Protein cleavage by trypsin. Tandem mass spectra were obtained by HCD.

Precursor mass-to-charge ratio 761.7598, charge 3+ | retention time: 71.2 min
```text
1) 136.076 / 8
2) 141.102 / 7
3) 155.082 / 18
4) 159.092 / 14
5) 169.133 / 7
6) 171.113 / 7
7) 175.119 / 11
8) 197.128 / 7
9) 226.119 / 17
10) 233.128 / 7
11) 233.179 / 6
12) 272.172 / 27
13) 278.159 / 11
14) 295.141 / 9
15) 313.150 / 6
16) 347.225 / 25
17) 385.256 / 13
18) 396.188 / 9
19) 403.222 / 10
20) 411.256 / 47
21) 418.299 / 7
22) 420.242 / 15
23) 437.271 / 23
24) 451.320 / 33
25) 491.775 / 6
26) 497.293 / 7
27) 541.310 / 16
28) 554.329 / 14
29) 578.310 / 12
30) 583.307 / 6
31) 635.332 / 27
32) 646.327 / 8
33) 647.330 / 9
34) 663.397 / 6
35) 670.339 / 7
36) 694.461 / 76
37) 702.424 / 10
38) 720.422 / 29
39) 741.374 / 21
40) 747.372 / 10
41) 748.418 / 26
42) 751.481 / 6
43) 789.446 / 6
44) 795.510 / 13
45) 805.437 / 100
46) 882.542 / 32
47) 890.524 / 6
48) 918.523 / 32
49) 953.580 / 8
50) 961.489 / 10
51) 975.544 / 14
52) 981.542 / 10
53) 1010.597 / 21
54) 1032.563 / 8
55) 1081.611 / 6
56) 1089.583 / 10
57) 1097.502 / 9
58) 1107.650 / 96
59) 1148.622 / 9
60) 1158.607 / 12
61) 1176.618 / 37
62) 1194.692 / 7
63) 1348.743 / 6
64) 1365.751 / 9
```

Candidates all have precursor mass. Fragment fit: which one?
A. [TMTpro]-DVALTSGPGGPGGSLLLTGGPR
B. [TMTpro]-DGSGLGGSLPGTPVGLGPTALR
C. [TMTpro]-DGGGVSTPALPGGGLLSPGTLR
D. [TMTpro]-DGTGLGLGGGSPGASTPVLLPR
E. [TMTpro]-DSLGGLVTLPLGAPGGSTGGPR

It is D, [TMTpro]-DGTGLGLGGGSPGASTPVLLPR.

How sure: confident, 99%
Assigned peaks: internal-PG (155.082); internal-PV-CO (169.133); internal-GL (171.113); y1 (175.119); internal-PV (197.128); internal-PGA (226.119); y2 (272.172); internal-SPGA (313.150); y3 (385.256); b1 (420.242); y10-NH3^2+ (497.293); y11^2+ (554.329); b3 (578.310); b4 (635.332); y6 (694.461); a5 (720.422); b5 (748.418); y7 (795.510); b6 (805.437); y8 (882.542); a7 (890.524); b7 (918.523); y9 (953.580); b8 (975.544); y10 (1010.597); b9 (1032.563); b10 (1089.583); y11 (1107.650); a11 (1148.622); b11-H2O (1158.607); b11 (1176.618); y12 (1194.692); y15 (1365.751)